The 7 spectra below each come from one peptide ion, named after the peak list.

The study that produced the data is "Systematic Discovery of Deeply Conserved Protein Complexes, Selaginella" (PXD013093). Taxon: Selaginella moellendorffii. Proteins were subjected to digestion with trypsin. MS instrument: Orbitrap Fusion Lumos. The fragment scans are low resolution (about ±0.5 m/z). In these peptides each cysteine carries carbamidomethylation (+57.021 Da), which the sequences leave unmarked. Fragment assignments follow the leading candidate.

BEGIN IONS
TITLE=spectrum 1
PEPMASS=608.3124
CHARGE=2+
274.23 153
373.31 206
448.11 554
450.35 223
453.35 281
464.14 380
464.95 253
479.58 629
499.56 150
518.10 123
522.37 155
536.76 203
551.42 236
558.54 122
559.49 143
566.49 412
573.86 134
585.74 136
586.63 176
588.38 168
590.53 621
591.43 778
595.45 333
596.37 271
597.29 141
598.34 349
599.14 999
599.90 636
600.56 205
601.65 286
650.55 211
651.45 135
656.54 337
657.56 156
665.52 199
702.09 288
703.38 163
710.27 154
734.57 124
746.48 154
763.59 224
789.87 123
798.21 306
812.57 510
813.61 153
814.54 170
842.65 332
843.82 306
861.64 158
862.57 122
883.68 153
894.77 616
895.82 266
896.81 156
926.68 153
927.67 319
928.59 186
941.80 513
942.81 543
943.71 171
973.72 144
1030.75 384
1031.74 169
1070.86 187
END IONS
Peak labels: 453.35 y3+, 566.49 y4+, 665.52 y5+, 812.57 y6+, 883.68 y7+, 1030.75 y8+, 551.42 b5+, 650.55 b6+, 763.59 b7+, 926.68 b8+, 746.48 b7-NH3+, 599.14 precursor-H2O++, 813.61 y6+ iso1, 1031.74 y8+ iso1
Sequence: GQFAFVLYDR
Probability: 0.99
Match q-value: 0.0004

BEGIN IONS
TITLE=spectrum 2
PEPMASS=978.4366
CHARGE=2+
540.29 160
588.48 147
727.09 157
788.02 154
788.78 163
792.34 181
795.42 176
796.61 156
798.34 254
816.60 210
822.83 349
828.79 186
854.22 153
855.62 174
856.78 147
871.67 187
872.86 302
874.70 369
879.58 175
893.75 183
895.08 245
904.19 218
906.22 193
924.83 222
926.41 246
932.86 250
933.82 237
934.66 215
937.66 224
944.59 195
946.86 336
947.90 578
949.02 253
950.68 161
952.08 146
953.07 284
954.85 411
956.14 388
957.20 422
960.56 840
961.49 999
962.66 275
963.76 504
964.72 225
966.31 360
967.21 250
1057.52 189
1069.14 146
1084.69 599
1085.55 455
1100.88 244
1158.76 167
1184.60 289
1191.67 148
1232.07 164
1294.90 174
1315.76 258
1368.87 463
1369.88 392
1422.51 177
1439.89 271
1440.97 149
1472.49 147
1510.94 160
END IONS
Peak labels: 1084.69 y9+, 1368.87 y12+, 1439.89 y13+, 1510.94 y14+, 588.48 b6+, 872.86 b9+, 855.62 b9-NH3+, 1085.55 y9+ iso1, 1369.88 y12+ iso1, 1440.97 y13+ iso1
Sequence: NFLAAAGQVNM[Oxidation]DAEM[Oxidation]EGR
Probability: 0.90
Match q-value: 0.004

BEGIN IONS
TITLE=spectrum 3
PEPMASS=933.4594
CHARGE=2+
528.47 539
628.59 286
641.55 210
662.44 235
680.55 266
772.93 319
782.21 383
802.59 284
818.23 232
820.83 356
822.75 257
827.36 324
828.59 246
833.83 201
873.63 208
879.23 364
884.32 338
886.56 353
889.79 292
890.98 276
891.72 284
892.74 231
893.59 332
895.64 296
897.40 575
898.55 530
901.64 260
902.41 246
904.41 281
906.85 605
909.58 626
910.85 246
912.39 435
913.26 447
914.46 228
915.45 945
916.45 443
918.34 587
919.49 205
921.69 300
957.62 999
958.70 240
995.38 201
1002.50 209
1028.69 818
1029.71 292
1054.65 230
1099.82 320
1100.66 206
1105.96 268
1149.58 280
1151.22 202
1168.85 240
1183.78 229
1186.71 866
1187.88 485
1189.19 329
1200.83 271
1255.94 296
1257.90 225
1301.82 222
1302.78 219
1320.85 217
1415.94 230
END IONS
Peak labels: 957.62 y8+, 1028.69 y9+, 1099.82 y10+, 1186.71 y11+, 1415.94 y14+, 782.21 y15++, 680.55 b7+, 909.58 b10+, 1200.83 b12+, 662.44 b7-H2O+, 1054.65 b11-H2O+, 958.70 y8+ iso1, 1029.71 y9+ iso1, 1100.66 y10+ iso1, 1187.88 y11+ iso1
Sequence: GFVFGTASAAYQYEGAVK
Probability: 0.90
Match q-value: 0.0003

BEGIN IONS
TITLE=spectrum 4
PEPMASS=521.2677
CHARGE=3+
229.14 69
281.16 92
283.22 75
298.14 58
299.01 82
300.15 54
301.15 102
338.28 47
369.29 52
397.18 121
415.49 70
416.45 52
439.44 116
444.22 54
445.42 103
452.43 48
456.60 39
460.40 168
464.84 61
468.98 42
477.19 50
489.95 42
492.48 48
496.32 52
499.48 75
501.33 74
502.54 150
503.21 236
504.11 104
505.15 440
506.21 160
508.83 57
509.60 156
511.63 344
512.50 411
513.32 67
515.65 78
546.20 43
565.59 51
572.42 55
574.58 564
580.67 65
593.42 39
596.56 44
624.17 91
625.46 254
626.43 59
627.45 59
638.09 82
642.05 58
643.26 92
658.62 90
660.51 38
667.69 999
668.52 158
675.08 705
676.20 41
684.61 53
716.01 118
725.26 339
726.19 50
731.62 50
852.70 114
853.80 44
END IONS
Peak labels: 460.40 y7++, 574.58 y9++, 624.17 y10++, 667.69 y11++, 445.42 y11+++, 725.26 y12++, 229.14 b2+, 643.26 b6+, 638.09 b11++, 716.01 y12-H2O++, 298.14 b3-H2O+, 397.18 b4-H2O+
Sequence: IDSVLDWHHGNLR
Probability: 0.99
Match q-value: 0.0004

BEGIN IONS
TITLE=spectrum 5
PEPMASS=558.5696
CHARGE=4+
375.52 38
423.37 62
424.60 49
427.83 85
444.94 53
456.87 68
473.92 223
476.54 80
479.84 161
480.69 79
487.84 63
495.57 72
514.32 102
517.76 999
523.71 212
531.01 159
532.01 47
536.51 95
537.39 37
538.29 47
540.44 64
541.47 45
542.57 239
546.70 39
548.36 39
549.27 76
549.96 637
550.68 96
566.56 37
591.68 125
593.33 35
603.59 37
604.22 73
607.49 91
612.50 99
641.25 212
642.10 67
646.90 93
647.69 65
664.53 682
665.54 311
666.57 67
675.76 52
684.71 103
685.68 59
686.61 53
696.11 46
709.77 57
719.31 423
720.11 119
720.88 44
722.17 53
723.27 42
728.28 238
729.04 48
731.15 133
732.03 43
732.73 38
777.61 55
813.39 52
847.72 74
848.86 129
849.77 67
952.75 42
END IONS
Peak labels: 423.37 y3+, 536.51 y4+, 607.49 y5+, 664.53 y6+, 777.61 y7+, 476.54 y9++, 591.68 b11++, 641.25 b12++, 427.83 b12+++, 728.28 b14++, 523.71 b15+++, 542.57 b16+++, 848.86 b17++, 719.31 b14-H2O++, 684.71 b13++ or b6+, 537.39 y4+ iso1, 665.54 y6+ iso1
Sequence: HKHPALLLVDGVSSIGAIEFK
Probability: 0.99
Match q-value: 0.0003

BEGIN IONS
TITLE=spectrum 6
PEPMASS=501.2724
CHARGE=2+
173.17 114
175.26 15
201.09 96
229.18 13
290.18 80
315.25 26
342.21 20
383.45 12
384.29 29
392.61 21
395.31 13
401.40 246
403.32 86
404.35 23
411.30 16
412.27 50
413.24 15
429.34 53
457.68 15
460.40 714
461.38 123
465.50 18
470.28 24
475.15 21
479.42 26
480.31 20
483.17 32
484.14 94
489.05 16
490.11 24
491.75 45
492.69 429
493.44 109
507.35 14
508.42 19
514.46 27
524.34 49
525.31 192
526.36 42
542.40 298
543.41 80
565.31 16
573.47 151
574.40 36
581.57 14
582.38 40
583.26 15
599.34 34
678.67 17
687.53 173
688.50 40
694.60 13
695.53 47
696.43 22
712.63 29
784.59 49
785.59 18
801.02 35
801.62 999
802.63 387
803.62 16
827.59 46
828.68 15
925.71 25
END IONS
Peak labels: 175.26 y1+, 290.18 y2+, 403.32 y3+, 460.40 y4+, 573.47 y5+, 687.53 y6+, 801.62 y7+, 201.09 b2+, 315.25 b3+, 429.34 b4+, 542.40 b5+, 599.34 b6+, 712.63 b7+, 827.59 b8+, 784.59 y7-NH3+, 412.27 b4-NH3+, 524.34 b5-H2O+, 525.31 b5-NH3+, 582.38 b6-NH3+, 695.53 b7-NH3+, 173.17 a2+, 514.46 a5+, 401.40 y7++ or a4+, 492.69 precursor-H2O++, 404.35 y3+ iso1, 413.24 b4-NH3+ iso1, 461.38 y4+ iso1, 526.36 b5-NH3+ iso1, 543.41 b5+ iso1, 574.40 y5+ iso1, 583.26 b6-NH3+ iso1, 688.50 y6+ iso1, 696.43 b7-NH3+ iso1, 785.59 y7-NH3+ iso1, 802.63 y7+ iso1, 828.68 b8+ iso1
Sequence: SINNLGLDR
Probability: 0.99
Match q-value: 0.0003

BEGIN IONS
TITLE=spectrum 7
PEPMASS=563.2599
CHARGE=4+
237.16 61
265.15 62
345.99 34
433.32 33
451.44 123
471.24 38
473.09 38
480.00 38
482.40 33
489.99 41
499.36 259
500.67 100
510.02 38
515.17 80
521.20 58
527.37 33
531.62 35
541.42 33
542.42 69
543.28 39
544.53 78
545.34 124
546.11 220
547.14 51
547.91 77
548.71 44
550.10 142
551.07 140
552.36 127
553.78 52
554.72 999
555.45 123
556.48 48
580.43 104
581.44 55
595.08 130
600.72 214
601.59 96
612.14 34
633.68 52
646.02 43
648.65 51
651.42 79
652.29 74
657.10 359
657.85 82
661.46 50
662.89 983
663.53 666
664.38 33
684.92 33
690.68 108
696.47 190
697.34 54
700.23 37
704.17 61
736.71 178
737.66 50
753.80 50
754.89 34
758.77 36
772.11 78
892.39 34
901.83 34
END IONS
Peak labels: 580.43 y4+, 662.89 y17+++, 696.47 y18+++, 265.15 b2+, 552.36 b5+, 451.44 y3+ or b4+, 600.72 b16+++ or y15+++, 657.10 b12++ or y17-H2O+++
Sequence: YTSVTNNHAHTSNNEELYR
Probability: 0.90
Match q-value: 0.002